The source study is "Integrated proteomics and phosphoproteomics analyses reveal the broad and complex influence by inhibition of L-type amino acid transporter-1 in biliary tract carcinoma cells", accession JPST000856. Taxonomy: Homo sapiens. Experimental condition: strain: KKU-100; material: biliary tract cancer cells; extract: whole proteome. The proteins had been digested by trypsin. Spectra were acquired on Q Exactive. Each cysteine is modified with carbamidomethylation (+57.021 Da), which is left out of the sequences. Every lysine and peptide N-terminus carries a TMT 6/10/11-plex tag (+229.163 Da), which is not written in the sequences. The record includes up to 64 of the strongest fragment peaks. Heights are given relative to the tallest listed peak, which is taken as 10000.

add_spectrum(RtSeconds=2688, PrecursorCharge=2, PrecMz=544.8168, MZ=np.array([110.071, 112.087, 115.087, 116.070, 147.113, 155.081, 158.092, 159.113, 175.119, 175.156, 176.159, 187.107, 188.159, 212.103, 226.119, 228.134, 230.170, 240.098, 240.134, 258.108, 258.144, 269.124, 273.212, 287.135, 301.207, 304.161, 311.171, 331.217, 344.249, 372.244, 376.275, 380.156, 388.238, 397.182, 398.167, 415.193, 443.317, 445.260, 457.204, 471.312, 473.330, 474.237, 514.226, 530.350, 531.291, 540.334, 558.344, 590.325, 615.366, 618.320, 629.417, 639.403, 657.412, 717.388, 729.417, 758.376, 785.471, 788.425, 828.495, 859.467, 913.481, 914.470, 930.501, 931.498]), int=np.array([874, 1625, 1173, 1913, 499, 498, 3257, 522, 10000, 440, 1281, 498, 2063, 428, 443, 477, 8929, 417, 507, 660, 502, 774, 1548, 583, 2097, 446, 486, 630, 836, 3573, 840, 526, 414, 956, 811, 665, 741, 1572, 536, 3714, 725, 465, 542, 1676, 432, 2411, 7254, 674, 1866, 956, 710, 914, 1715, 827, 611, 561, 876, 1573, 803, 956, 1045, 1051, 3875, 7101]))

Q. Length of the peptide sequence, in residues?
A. It contains 8 residues.

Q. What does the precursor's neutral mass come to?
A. Using (m/z − 1.00728) × 2, the mass is 1087.619 Da.

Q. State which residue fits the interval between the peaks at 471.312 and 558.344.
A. Subtraction gives 87.032, which matches the residue mass of serine (S) (87.032).

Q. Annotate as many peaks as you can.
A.
175.119  y1 +R
304.161  y2 +E
531.291  y4 +VQ
618.320  y5 +S
717.388  y6 +V
788.425  y7 +A
301.207  b1 +A
372.244  b2 +A
471.312  b3 +V
558.344  b4 +S
657.412  b5 +V
785.471  b6 +Q
158.092  y1-NH3
287.135  y2-NH3
415.193  y3-NH3
540.334  b4-H2O
639.403  b5-H2O
273.212  a1
344.249  a2
443.317  a3
530.350  a4
629.417  a5
159.113  internal-VS-CO
187.107  internal-VS
228.134  internal-VQ
240.098  internal-QE-H2O
240.134  internal-AVS-H2O
258.108  internal-QE
258.144  internal-AVS
112.087  Imm-R-NH3
230.170  whole tag

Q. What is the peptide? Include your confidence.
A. AAVSVQER 0.99

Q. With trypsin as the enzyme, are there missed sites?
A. No, none.

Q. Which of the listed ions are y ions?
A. y1, y2, y4, y5, y6 and y7.

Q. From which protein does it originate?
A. Proline and serine-rich protein 2 (PROSER2, Q86WR7), residues 274 to 281.